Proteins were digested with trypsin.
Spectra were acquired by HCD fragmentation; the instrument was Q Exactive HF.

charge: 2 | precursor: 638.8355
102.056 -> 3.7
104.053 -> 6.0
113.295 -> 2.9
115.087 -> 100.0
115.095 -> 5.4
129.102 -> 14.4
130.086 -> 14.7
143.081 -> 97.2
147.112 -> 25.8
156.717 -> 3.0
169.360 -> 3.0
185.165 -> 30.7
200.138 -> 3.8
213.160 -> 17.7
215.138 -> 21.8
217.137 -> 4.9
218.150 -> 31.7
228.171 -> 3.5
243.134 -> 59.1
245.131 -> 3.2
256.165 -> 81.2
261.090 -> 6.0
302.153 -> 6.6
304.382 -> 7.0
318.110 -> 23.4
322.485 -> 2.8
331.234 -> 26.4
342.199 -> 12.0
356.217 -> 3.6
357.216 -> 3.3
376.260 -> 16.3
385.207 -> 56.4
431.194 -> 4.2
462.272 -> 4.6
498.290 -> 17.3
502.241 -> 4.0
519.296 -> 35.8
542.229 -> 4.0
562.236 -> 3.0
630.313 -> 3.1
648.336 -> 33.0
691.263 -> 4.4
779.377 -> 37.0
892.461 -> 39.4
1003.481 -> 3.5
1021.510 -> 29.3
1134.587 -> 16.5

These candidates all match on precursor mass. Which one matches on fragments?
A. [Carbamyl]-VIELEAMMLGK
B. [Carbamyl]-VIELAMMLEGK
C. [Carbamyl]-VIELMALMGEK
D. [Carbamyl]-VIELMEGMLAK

Option: D; peptide: [Carbamyl]-VIELMEGMLAK. Matched b and y ion counts: 9 for A, 9 for B, 10 for C and 14 for D.

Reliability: probable
Annotated peaks: E immonium at 102.056, M immonium at 104.053, a1 at 115.087, y1-18 at 129.102, y1-17 at 130.086, b1 at 143.081, y1 at 147.112, y2-18 at 200.138, IE-28 internal at 215.138, LM-28 internal at 217.137, y2 at 218.150, a2 at 228.171, IE internal at 243.134, LM internal at 245.131, b2 at 256.165, ME internal at 261.090, GML internal at 302.153, MEG internal at 318.110, y3 at 331.234, IEL internal at 356.217, a3 at 357.216, b3 at 385.207, LMEG internal at 431.194, y4 at 462.272, b4 at 498.290, y5 at 519.296, y6 at 648.336, y7 at 779.377, y8 at 892.461, y9 at 1021.510, y10 at 1134.587